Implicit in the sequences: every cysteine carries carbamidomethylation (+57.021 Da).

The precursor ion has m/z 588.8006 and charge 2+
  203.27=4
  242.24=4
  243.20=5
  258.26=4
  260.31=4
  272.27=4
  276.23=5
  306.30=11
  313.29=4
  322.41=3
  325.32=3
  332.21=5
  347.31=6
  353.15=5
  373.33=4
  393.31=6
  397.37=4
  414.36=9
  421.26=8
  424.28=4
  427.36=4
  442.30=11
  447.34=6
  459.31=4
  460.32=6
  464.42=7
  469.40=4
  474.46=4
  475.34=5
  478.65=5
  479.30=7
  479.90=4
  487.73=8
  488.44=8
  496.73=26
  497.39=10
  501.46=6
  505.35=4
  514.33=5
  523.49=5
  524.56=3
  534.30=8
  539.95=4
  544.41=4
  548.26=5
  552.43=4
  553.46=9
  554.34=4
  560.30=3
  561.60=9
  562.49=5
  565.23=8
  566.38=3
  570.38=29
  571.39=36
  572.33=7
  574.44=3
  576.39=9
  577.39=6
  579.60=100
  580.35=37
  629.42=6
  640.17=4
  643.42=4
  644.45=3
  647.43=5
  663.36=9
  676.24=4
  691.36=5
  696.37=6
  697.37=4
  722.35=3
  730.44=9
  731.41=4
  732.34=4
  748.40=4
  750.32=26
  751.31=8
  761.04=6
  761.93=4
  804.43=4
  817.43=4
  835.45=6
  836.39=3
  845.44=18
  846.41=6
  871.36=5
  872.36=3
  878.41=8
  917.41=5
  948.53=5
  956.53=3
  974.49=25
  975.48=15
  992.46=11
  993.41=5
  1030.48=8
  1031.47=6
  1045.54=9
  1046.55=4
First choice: MAEDTQQLLK, probability 0.99
Precursor error: +0.9 ppm | Explained intensity: 32% | Precursor neutral mass: 1175.587 Da
Annotation:
mz,ion
579.60,p-H2O^2
974.49,y8
845.44,y7
975.48,y8+i
414.36,y7-H2O^2
1045.54,y9
730.44,y6
1030.48,b9
501.46,y4
846.41,y7+i
629.42,y5
1031.47,b9+i
332.21,b3
917.41,b8
548.26,b5
243.20,y2-NH3
1046.55,y9+i
676.24,b6
373.33,y3
260.31,y2
731.41,y6+i
956.53,y8-H2O

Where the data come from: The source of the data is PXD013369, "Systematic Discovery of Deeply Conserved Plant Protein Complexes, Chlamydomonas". The sample was prepared from Chlamydomonas reinhardtii. Conditions of this sample: run type: fraction series; material: whole cells; fraction: 50. Proteins were digested with trypsin. Peptides were fragmented with CID. Expect fragment mass errors of up to 0.5 m/z.